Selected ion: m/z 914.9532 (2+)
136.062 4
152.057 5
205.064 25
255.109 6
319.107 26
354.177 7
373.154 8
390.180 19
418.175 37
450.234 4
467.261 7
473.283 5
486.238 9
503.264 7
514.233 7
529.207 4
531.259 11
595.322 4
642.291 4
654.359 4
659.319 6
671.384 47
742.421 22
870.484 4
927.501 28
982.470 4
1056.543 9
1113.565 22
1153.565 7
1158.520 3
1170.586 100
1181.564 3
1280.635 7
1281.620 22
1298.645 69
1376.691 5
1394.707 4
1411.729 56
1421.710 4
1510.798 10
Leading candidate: M(ox)GNVLQGGEGQAPTRQAV - 99%
Mods: oxidation on M1 | Elemental formula: C74H125N25O27S | Calculated mass: 1827.8897 Da | Mass error: +1.1 ppm | Bonds covered: 12 of 17 | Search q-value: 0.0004 | Protein: Acetyl-CoA acetyltransferase, mitochondrial (ACAT1, P24752) | Location: 91-108 | Protein's organism: Homo sapiens | Precursor neutral mass: 1827.892 Da | Order not shown by the fragments: M1-G2, P13-T14, R15-V18
Explained peaks:
y12	1170.586
y13	1298.645
y14	1411.729
y6	671.384
b4	418.175
y9	927.501
b3	319.107
b2	205.064
y7	742.421
y13-NH3	1281.620
y11	1113.565
a4	390.180
b5	531.259
y15	1510.798
y10	1056.543
y13-H2O	1280.635
b4-CH4SO	354.177
b5-CH4SO	467.261
b5-NH3	514.233
y12-NH3	1153.565
a5	503.264
b6	659.319
b3-CH4SO	255.109
y4	473.283
b6-NH3	642.291
y14-NH3	1394.707
y8	870.484
y6-NH3	654.359
b6-CH4SO	595.322
b12	1158.520

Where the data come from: Sample organism: Homo sapiens. Conditions of this sample: extract: HLA-I bound peptides (immunoprecipitation). The samples were not digested with a protease. The spectra come from Orbitrap Fusion Lumos, and fragmentation was by HCD.